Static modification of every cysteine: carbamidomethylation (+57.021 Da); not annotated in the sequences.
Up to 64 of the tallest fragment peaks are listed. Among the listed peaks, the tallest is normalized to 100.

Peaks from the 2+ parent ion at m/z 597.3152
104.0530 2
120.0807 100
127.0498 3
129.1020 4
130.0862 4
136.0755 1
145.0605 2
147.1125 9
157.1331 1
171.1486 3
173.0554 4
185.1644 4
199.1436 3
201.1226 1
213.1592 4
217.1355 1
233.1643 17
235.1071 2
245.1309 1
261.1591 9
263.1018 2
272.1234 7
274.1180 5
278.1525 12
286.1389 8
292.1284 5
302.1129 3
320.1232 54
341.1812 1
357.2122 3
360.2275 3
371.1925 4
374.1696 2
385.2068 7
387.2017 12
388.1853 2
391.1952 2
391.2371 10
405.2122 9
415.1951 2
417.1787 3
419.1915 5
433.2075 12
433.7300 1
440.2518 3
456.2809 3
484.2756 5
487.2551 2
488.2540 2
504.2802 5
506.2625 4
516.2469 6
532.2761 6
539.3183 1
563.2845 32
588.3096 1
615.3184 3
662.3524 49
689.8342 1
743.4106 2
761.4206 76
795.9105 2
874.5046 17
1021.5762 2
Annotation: y1 at 147.1125; y2 at 278.1525; y3 at 391.2371; y4 at 506.2625; y5 at 563.2845; y6 at 662.3524; y7 at 761.4206; y8 at 874.5046; y9 at 1021.5762; b2 at 173.0554; b3 at 320.1232; b4 at 433.2075; b5 at 532.2761; y1-H2O at 129.1020; y1-NH3 at 130.0862; y4-H2O at 488.2540; y7-H2O at 743.4106; b3-H2O at 302.1129; b4-H2O at 415.1951; a2 at 145.0605; a3 at 292.1284; a4 at 405.2122; a5 at 504.2802; precursor-H2O²⁺ at 588.3096; internal VV-CO at 171.1486; internal IV-CO at 185.1644; internal VV at 199.1436; internal IV at 213.1592; internal LM-CO at 217.1355; internal FI-CO at 233.1643; internal DF-CO at 235.1071; internal LM at 245.1309; internal FI at 261.1591; internal DF at 263.1018; internal VGD at 272.1234; internal GDL at 286.1389; internal FIV at 360.2275; internal VVGD at 371.1925; internal VGDL at 385.2068; internal GDLM at 417.1787; M immonium at 104.0530; F immonium at 120.0807
Sequences that fit:
- GDFIVVGDLMK | 0.99
Elemental formula: C54H88N12O16S
Error: -0.3 ppm
Share of listed intensity explained: 88%
Bonds covered: 9 of 10
Stretches of unproven order: G1-D2

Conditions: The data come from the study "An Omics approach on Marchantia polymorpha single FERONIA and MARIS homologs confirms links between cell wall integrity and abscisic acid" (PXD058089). Source organism: Marchantia polymorpha. Recorded for this sample: run type: fraction series; material: thallus with rhizoids; pooled conditions: Tak-1, Tak-2, Mpfer-1, Mpmri-1; extract: strong cation exchange fractionation; fraction: SCX fraction 7. The protein sample was treated with trypsin for digestion. The spectra come from Q Exactive Plus, and fragmentation was by HCD.